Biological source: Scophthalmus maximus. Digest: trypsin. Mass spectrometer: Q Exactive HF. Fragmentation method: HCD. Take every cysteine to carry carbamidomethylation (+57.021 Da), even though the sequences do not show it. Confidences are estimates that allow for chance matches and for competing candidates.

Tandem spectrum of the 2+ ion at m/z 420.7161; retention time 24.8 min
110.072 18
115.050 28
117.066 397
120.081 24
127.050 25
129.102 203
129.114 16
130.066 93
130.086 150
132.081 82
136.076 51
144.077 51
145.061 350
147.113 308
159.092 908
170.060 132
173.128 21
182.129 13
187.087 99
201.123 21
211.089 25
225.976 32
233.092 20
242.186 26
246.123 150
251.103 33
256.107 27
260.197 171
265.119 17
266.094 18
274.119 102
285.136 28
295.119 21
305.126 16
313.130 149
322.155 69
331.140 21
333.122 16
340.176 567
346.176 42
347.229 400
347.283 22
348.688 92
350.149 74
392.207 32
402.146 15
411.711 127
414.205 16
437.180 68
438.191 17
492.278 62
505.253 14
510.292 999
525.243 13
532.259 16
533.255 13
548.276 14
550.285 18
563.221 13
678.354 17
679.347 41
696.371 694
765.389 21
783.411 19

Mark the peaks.
510.292 is y4+, 159.092 is imm(W), 696.371 is y5+, 340.176 is y5-NH3++, 347.229 is y3+, 117.066 is a2+, 145.061 is b2+, 147.113 is y1+, 129.102 is y1-H2O+, 260.197 is y2+, 246.123 is internal SW-CO, 130.086 is y1-NH3+, 313.130 is b3-H2O+, 411.711 is prec-H2O++, 274.119 is internal SW, 348.688 is y5++, 350.149 is internal WY, 322.155 is internal WY-CO, 437.180 is internal SWY, 492.278 is y4-H2O+, 136.076 is imm(Y), 679.347 is y5-NH3+, 251.103 is internal YS, 392.207 is y6++, 256.107 is internal SW-H2O, 242.186 is y2-H2O+, 127.050 is b2-H2O+, 201.123 is internal SL, 331.140 is b3+, 173.128 is internal SL-CO, 765.389 is y6-H2O+, 233.092 is internal YS-H2O, 783.411 is y6+, 678.354 is y5-H2O+, 563.221 is b5-H2O+

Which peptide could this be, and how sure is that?
#1 GSWYSLK (prob. 99%)

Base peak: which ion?
Peak at m/z 510.292, assigned y4+: the last 4 residues (YSLK), charge 1+.

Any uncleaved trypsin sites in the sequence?
None were missed.

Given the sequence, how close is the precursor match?
Calculation gives m/z 420.7162, hence an error of -0.1 ppm.